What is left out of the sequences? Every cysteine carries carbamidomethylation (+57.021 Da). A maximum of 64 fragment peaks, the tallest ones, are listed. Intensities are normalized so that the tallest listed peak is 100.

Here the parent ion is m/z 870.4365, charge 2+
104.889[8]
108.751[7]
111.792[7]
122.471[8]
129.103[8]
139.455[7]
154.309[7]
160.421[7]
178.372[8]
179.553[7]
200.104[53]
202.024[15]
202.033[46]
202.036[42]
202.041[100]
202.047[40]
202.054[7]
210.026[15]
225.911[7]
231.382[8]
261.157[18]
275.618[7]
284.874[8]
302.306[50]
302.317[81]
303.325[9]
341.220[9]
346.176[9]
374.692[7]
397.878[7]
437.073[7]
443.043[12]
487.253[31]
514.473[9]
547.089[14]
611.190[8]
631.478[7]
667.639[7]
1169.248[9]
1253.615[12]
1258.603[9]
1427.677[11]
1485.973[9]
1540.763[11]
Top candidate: AQLGGPEAGKSEQPENK
Chance of being right: 0.90
Mods: none
Monoisotopic mass: 1738.8486 Da
Cleavages seen: 4 of 16
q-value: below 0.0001
Taxon: Bos taurus
Observed mass: 1738.858 Da
Order not fixed by the main ion series: A1-Q2, G4-Q13, P14-E15, N16-K17
Fragment assignments:
129.103,y1-H2O+
200.104,b2+
261.157,y2+
487.253,y4+
1253.615,b13+
1427.677,y14+
1540.763,y15+

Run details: Organism(s): Bos taurus. Sample details: material: in vitro matured oocytes (pool of 200). Digestion of the proteins employed trypsin. The instrument used was Q Exactive.